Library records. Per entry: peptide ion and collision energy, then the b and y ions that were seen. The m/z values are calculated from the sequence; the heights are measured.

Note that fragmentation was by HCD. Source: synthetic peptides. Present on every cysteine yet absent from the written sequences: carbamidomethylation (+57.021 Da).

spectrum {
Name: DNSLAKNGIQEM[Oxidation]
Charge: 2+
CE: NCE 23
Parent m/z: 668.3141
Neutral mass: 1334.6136
#mass/charge|Height|Ion
166.053|90.9|y1
230.077|44.5|b2
295.096|93.8|y2
317.109|43.2|b3
423.154|59.9|y3
430.193|28.6|b4
501.230|32.0|b5
510.263|8.3|y9^2+
521.270|7.7|b10^2+
553.779|13.3|y10^2+
585.791|13.6|b11^2+
593.260|14.6|y5
610.801|5.2|y11^2+
629.325|9.2|b6
707.303|24.3|y6
743.368|12.2|b7
800.390|8.3|b8
835.398|55.1|y7
906.435|100.0|y8
913.474|47.7|b9
1019.519|31.3|y9
1041.532|53.3|b10
1106.551|23.0|y10
1170.575|31.3|b11
}

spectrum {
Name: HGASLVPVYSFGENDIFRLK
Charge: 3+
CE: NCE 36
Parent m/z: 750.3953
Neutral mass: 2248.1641
#mass/charge|Height|Ion
147.113|4.1|y1
195.088|11.8|b2
260.197|2.1|y2
266.125|5.7|b3
282.187|0.6|y4^2+
283.158|1.3|b6^2+
331.685|12.5|b7^2+
338.729|0.7|y5^2+
353.157|5.6|b4
381.219|2.4|b8^2+
396.242|0.4|y6^2+
416.298|5.3|y3
453.264|1.3|y7^2+
462.751|1.2|b9^2+
466.241|24.5|b5
506.267|0.8|b10^2+
517.785|0.7|y8^2+
546.296|1.7|y9^2+
563.366|9.8|y4
565.309|100.0|b6
619.830|2.3|y10^2+
662.362|5.0|b7
676.450|16.3|y5
744.878|1.5|y12^2+
761.430|25.4|b8
791.477|7.0|y6
842.938|2.4|y14^2+
905.520|11.4|y7
924.494|2.9|b9
1011.526|2.5|b10
1034.563|5.9|y8
1056.560|0.8|y19^2+
1091.584|27.2|y9
1238.653|10.9|y10
1325.685|16.3|y11
1488.748|9.7|y12
1587.817|2.0|y13
1684.869|5.0|y14
}

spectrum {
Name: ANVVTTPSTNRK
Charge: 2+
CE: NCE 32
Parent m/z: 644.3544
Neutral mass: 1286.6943
#mass/charge|Height|Ion
147.113|0.8|y1
186.087|61.3|b2
285.156|70.3|b3
351.698|8.7|y6^2+
384.224|9.2|b4
402.222|5.3|y7^2+
452.746|3.5|y8^2+
485.272|3.9|b5
502.280|12.4|y9^2+
518.305|1.2|y4
551.814|8.2|y10^2+
586.320|1.1|b6
605.337|2.8|y5
608.836|2.5|y11^2+
702.389|74.7|y6
803.437|35.1|y7
904.485|100.0|y8
1003.553|47.5|y9
1102.621|6.7|y10
}

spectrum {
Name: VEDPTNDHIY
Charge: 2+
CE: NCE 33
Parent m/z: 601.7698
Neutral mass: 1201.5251
#mass/charge|Height|Ion
182.081|8.0|y1
229.118|58.3|b2
295.165|4.9|y2
344.145|26.5|b3
430.201|29.1|y7^2+
432.224|17.7|y3
454.691|1.4|b8^2+
487.714|6.5|y8^2+
547.251|10.1|y4
661.294|14.2|y5
762.342|17.7|y6
859.394|100.0|y7
908.374|2.6|b8
974.421|54.9|y8
1103.464|15.4|y9
}

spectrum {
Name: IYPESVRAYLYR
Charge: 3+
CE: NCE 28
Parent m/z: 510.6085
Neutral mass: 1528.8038
#mass/charge|Height|Ion
175.119|2.0|y1
277.155|5.1|b2
514.288|6.5|y8^2+
578.809|5.1|y9^2+
627.336|100.0|y10^2+
708.867|7.7|y11^2+
1079.552|0.8|b9
}

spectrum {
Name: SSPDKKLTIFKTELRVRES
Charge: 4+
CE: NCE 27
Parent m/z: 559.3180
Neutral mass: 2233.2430
#mass/charge|Height|Ion
106.050|1.7|y1
175.071|2.5|b2
380.227|3.1|y6^2+
422.238|0.4|y10^3+
429.240|0.5|b8^2+
459.933|0.4|y11^3+
493.616|0.8|y12^3+
495.272|0.5|y8^2+
530.303|0.3|b14^3+
559.316|100.0|b10^2+
559.320|100.0|y9^2+
616.707|2.1|y15^3+
632.854|2.6|y10^2+
646.363|0.3|y5
655.049|0.8|y16^3+
687.400|8.9|y17^3+
689.396|0.9|y11^2+
738.409|1.7|b13^2+
739.920|1.2|y12^2+
796.462|0.6|y13^2+
860.509|0.4|y14^2+
}

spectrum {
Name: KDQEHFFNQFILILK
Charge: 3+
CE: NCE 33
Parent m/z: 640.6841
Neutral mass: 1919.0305
#mass/charge|Height|Ion
147.113|71.5|y1
244.129|7.8|b2
260.197|78.5|y2
300.228|1.3|y5^2+
319.648|43.2|b5^2+
372.188|8.0|b3
373.281|31.9|y3
393.182|29.3|b6^2+
466.717|13.4|b7^2+
486.365|40.9|y4
501.230|15.8|b4
523.738|28.2|b8^2+
587.767|51.4|b9^2+
599.449|33.4|y5
638.289|100.0|b5
661.302|78.4|b10^2+
717.844|51.9|b11^2+
746.517|39.7|y6
774.386|20.1|b12^2+
785.358|25.5|b6
830.928|5.5|b13^2+
838.962|2.2|y13^2+
874.576|14.4|y7
896.475|14.6|y14^2+
932.426|10.6|b7
988.619|26.1|y8
1046.469|14.6|b8
1135.687|15.6|y9
1174.528|4.6|b9
1282.756|5.9|y10
1321.596|3.5|b10
1434.680|2.9|b11
}